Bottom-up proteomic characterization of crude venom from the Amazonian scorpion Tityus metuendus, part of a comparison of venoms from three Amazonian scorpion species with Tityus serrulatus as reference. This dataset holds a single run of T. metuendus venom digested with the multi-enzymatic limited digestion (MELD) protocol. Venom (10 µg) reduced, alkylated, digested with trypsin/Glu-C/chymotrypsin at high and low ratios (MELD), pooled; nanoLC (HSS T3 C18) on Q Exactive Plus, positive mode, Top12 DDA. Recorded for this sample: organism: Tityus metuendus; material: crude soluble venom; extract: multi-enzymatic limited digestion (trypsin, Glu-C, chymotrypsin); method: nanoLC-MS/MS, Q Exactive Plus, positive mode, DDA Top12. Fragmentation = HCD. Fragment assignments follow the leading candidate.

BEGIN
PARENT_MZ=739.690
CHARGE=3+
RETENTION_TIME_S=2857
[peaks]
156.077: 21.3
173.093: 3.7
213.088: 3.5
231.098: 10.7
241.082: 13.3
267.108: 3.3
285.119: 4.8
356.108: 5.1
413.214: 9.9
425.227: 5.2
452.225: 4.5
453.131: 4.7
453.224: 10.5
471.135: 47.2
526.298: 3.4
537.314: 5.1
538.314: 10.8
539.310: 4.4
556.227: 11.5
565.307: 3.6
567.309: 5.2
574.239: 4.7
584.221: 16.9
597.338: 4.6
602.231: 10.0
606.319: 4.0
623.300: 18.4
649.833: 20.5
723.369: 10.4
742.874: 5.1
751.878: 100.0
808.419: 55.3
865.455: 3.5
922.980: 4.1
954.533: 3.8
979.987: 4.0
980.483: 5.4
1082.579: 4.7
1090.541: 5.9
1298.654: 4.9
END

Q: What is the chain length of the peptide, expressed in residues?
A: 19 residues long.

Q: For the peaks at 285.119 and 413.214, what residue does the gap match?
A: The difference is 128.095, which corresponds to lysine (K), residue mass 128.095.

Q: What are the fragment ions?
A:
- 156.08: y(1) +H
- 285.12: y(2) +E
- 413.21: y(3) +K
- 526.30: y(4) +I
- 597.34: y(5) +A
- 1082.58: y(9)
- 606.32: y(10)²⁺ +E
- 1298.65: y(11) +S
- 649.83: y(11)²⁺
- 723.37: y(12)²⁺ +F
- 751.88: y(13)²⁺ +G
- 808.42: y(14)²⁺ +L
- 979.99: y(17)²⁺ +DDL
- 602.23: b(5)
- 267.11: y(2)-H2O
- 742.87: y(13)-H2O²⁺
- 241.08: b(2)-H2O
- 356.11: b(3)-H2O
- 471.14: b(4)-H2O
- 584.22: b(5)-H2O
- 231.10: a(2)
- 574.24: a(5)
- 980.48: y(17)²⁺ isotope

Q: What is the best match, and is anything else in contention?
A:
* EEDDLLGFSEEDLKAIKEH (confidence 99%)

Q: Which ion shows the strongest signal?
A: The ion y(13)²⁺ gives the peak at m/z 751.878; it corresponds to the last 13 residues (GFSEEDLKAIKEH), charge 2+.

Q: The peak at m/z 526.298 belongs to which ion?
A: m/z 526.298 is assigned as y(4), that is, the last 4 residues (IKEH), charge 1+.

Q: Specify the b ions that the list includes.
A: b5.

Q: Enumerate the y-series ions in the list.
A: y1, y2, y3, y4, y5, y9, y10, y11, y12, y13, y14 and y17.